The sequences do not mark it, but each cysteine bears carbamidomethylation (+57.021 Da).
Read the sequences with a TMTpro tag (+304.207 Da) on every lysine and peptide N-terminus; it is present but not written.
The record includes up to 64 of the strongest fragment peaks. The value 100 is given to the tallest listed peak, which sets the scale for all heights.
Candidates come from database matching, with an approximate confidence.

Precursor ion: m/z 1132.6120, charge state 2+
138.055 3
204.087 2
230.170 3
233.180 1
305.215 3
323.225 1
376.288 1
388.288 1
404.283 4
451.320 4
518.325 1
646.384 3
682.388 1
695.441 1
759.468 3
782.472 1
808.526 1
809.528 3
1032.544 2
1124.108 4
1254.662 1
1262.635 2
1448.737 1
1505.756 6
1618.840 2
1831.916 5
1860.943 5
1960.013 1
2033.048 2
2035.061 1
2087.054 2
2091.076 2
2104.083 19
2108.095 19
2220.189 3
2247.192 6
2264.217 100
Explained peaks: p 2264.217, y_11 1505.756, y_14 1860.943, b_1 404.283, p-NH3(2+) 1124.108, y_1 451.320, b_3 646.384, b_4 759.468, whole tag 305.215, y_12 1618.840, y_8 1262.635, b_9 1254.662, b_2 518.325, a_1 376.288, y_3 682.388, y_10 1448.737
Likeliest peptide: VNQIGSVTESLQACK + a sodium ion in place of a proton (+21.982 Da) (site open) (about even); else VNQIGSVTESIQACK plus a sodium ion in place of a proton (+21.982 Da), site not determined (less likely)
Precursor neutral mass: 2263.209 Da

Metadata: Sample from Rattus norvegicus. Sample conditions: material: hippocampus; time: young adult (8 weeks old at start); tmt mix: ethanol gavage and water gavage rats; fraction: 7. The peptides result from digestion with trypsin. Analysis was carried out on Q Exactive HF.